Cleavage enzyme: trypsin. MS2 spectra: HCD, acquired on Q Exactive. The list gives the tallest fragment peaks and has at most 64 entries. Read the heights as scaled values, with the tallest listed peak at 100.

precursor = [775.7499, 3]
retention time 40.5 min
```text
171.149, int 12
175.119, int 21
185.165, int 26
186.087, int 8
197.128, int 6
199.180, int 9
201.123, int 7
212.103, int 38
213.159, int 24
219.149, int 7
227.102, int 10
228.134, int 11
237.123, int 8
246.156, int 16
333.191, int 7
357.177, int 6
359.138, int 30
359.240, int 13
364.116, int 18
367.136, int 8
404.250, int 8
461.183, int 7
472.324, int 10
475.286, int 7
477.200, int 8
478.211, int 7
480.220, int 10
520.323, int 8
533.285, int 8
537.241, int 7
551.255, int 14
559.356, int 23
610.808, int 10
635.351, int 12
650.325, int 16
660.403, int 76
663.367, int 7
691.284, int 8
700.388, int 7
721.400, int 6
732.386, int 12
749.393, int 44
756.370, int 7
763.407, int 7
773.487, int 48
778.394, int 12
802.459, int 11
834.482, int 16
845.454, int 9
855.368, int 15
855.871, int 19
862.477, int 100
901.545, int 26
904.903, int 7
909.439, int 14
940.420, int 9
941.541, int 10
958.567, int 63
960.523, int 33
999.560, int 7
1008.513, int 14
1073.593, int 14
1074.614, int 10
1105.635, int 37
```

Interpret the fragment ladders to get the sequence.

Precursor m/z = 775.7499, charge = 3+, neutral mass = 2324.228 Da.

y-ion series, C-terminus onward, starting at 19.018 (water plus a proton):
y1 175.119: +156.101 = R
y2 246.156: +71.037 = A
y3 359.240: +113.084 = L/I
y4 472.324: +113.084 = L/I
y5 559.356: +87.032 = S
y6 660.403: +101.047 = T
y7 773.487: +113.084 = L/I
y8 901.545: +128.058 = Q
y9 958.567: +57.022 = G
y10 1105.635: +147.068 = F
End of the y ladder to MH+: 1219.60 = a gap, left open

Take a proton (1.007) as the start and read the b series from the N-terminus:
b2 213.159: +212.152 = a gap (could be L/I + V, in either order)
b 520.323: +307.164 = a gap, left open
b 635.351: +115.028 = D
b 749.393: +114.042 = N
b 862.477: +113.084 = L/I

The complement of y 1105.635 lies 358.13 from b 862.477: a gap, left open

These singly charged ions give only part of the sequence: [212.152 Da][307.164 Da]DNL[358.13 Da]FGQLTSLLAR. Any L could be I.

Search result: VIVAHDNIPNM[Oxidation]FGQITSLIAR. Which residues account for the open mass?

- VI: calculated 212.152, observed 212.152
- VAH: calculated 307.164, observed 307.164
- PNM[Oxidation]: calculated 358.131, observed 358.13
The whole peptide comes to 2324.231 Da, against 2324.228 measured.

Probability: 99%
Peak annotations:
175.119 y1
246.156 y2
359.240 y3
472.324 y4
559.356 y5
660.403 y6
773.487 y7
901.545 y8
958.567 y9
1105.635 y10
732.386 y13++
213.159 b2
520.323 b5
635.351 b6
749.393 b7
862.477 b8
610.808 b11++
941.541 y9-NH3
700.388 y13-CH4SO++
845.454 b8-NH3
185.165 a2
721.400 a7
834.482 a8
186.087 GQ internal
201.123 SL internal
212.103 PN internal
228.134 NI internal
359.138 PNM[Oxidation] internal
367.136 HDN internal
480.220 HDNI internal
691.284 PNM[Oxidation]FGQ internal